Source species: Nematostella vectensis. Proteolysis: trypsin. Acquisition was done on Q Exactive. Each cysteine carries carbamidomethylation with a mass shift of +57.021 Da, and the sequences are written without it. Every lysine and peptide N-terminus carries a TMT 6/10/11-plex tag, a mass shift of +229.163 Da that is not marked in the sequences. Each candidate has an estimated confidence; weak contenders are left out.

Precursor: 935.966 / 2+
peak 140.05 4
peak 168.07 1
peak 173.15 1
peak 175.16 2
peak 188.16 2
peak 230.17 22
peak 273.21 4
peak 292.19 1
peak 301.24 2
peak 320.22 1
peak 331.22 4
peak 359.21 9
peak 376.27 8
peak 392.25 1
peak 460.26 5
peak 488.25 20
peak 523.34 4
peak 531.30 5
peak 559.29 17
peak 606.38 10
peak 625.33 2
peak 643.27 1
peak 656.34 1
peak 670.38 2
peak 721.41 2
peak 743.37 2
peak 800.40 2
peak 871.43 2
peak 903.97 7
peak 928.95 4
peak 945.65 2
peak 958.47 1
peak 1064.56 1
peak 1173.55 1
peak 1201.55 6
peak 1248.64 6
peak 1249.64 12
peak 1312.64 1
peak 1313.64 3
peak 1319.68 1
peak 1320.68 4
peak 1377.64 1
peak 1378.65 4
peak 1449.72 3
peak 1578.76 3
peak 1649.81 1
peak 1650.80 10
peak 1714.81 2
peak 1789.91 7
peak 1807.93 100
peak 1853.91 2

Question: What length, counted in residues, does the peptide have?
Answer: It contains 13 residues.

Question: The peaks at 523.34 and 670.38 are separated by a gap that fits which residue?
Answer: Gap 147.04: methionine (M) with oxidation, residue mass 147.04.

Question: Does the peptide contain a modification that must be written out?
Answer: Yes. Modification list: oxidation on M11.

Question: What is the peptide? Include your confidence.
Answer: EEAPSGASQDM(ox)FK
Match confidence: confident

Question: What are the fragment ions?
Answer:
230.17 tag ion
331.22 a1
359.21 b1
376.27 y1
460.26 a2
488.25 b2
523.34 y2
531.30 a3
559.29 b3
606.38 y3-CH4SO
656.34 b4
670.38 y3
721.41 y4-CH4SO
743.37 b5
800.40 b6
871.43 b7
903.97 precursor-CH4SO 2+
958.47 b8
1064.56 y8-CH4SO
1173.55 a10
1201.55 b10
1248.64 y10-CH4SO
1312.64 y10
1319.68 y11-CH4SO

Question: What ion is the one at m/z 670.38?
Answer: The peak at m/z 670.38 comes from y3, that is, the last 3 residues (MFK), charge 1+.